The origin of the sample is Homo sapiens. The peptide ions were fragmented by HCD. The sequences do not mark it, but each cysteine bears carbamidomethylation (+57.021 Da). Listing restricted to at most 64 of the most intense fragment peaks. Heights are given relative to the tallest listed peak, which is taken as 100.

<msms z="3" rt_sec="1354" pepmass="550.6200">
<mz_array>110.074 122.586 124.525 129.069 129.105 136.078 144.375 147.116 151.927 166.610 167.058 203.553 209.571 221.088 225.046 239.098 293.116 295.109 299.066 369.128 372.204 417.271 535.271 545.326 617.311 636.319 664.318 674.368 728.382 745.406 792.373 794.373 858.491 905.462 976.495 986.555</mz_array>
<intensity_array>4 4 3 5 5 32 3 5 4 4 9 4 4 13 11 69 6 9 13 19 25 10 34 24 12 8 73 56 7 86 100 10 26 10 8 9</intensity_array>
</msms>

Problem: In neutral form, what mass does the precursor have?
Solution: 1648.838 Da; that is (m/z − 1.00728) times 3.

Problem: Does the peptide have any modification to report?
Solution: None.

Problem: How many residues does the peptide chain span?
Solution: The peptide has 13 residues.

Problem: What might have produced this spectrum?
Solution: RSQYEQLAEQNRK, probability 0.99

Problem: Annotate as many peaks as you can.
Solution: 129.11 [y1-H2O] | 136.08 [imm. Y] | 147.12 [y1] | 293.12 [int(YE)] | 372.20 [b3] | 535.27 [b4] | 545.33 [y4] | 617.31 [b10++] | 636.32 [a5] | 664.32 [b5] | 674.37 [y5] | 728.38 [y6-NH3] | 745.41 [y6] | 792.37 [b6] | 858.49 [y7] | 905.46 [b7] | 976.50 [b8] | 986.56 [y8]

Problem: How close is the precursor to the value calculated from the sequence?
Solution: m/z (calc) = 550.6167; error = +6.1 ppm.

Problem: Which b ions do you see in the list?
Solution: b3, b4, b5, b6, b7, b8 and b10.

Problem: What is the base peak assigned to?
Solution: At m/z 792.373: b6, corresponding to the first 6 residues (RSQYEQ), charge 1+.

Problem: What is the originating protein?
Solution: Keratin, type I cytoskeletal 10 (KRT10, P13645), residues 322 to 334.